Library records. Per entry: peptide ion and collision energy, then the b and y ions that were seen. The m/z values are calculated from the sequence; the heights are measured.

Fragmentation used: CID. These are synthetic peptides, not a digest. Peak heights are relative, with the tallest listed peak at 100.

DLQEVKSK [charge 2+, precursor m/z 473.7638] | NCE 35
147.113,4% (y1)
229.118,28% (b2)
231.158,1% (y4(2+))
234.145,20% (y2)
357.177,17% (b3)
357.195,17% (b6(2+))
359.708,36% (y6(2+))
362.240,21% (y3)
416.250,100% (y7(2+))
461.308,46% (y4)
486.219,21% (b4)
585.288,18% (b5)
590.351,88% (y5)
713.383,1% (b6)
718.409,84% (y6)
800.415,11% (b7)
831.493,1% (y7)

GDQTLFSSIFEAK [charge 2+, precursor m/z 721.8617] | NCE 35
218.150,2% (y2)
301.114,1% (b3)
347.193,5% (y3)
391.208,1% (y7(2+))
402.162,5% (b4)
464.742,1% (y8(2+))
494.261,15% (y4)
515.246,27% (b5)
521.284,1% (y9(2+))
571.808,1% (y10(2+))
607.345,6% (y5)
635.838,7% (y11(2+))
662.314,17% (b6)
693.351,1% (y12(2+))
694.377,18% (y6)
749.346,6% (b7)
781.409,33% (y7)
836.378,2% (b8)
928.477,100% (y8)
949.463,5% (b9)
1041.562,11% (y9)
1096.531,7% (b10)
1142.609,8% (y10)
1225.573,6% (b11)
1270.668,1% (y11)
1296.611,5% (b12)

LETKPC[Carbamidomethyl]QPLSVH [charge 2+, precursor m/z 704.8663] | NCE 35
243.134,5% (b2)
255.145,4% (y2)
342.177,6% (y3)
344.182,6% (b3)
365.184,1% (b6(2+))
429.213,1% (b7(2+))
455.261,3% (y4)
469.232,11% (y8(2+))
472.277,4% (b4)
533.279,11% (y9(2+))
534.281,3% (b9(2+))
552.314,23% (y5)
569.329,3% (b5)
583.803,56% (y10(2+))
627.332,2% (b11(2+))
648.324,10% (y11(2+))
680.373,2% (y6)
729.360,2% (b6)
840.403,5% (y7)
857.419,15% (b7)
937.456,100% (y8)
954.471,1% (b8)
1065.551,3% (y9)
1067.555,10% (b9)
1154.587,8% (b10)
1166.599,4% (y10)
1253.656,29% (b11)
1295.641,1% (y11)

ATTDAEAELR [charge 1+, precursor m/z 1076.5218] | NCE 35
389.167,1% (b4)
417.246,1% (y3)
460.204,1% (b5)
488.283,21% (y4)
589.246,2% (b6)
617.325,2% (y5)
660.284,1% (b7)
688.362,100% (y6)
789.326,3% (b8)
803.389,4% (y7)
902.410,1% (b9)
904.437,3% (y8)
1005.485,1% (y9)